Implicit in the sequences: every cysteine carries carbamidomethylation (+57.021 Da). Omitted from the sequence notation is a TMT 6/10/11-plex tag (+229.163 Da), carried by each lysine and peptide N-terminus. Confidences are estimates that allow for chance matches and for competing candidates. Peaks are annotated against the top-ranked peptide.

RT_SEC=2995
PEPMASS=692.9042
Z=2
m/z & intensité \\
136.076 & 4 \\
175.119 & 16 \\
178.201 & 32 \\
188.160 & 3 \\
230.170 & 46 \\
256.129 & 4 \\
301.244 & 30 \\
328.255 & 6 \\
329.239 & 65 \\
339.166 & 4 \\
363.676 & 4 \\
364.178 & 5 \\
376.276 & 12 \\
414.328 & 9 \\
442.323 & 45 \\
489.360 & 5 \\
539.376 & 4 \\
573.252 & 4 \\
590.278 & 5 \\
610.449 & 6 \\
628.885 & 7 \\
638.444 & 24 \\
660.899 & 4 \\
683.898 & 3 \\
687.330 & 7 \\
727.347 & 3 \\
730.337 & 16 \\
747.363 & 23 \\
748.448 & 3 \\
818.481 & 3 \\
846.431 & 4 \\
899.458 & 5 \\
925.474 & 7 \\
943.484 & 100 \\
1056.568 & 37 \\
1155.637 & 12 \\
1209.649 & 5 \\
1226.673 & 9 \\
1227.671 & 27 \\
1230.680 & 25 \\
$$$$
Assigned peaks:
mz,ion
175.119,y1 +R
747.363,y7
846.431,y8 +V
943.484,y9 +P
1056.568,y10 +I
329.239,b1 +V
442.323,b2 +I
539.376,b3 +P
638.444,b4 +V
730.337,y7-NH3
925.474,y9-H2O
301.244,a1
414.328,a2
610.449,a4
683.898,parent-H2O(2+)
256.129,int(PGT)
573.252,int(PGTTSE)
230.170,whole tag
Top hit: VIPVPGTTSER
P(correct): 99%
Error: +1.0 ppm; Share of listed intensity explained: 70%; Backbone bonds with an ion: 5 of 10; From protein: Mitochondrial inner membrane m-AAA protease component AFG3L1 (Afg3l1, Q920A7); Position in protein: 193-203; Stretches of unproven order: P5-E10

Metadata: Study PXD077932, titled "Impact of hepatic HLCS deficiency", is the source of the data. Sample species: Mus musculus. The peptides result from digestion with trypsin. Spectra were recorded on Orbitrap Fusion Lumos using HCD fragmentation.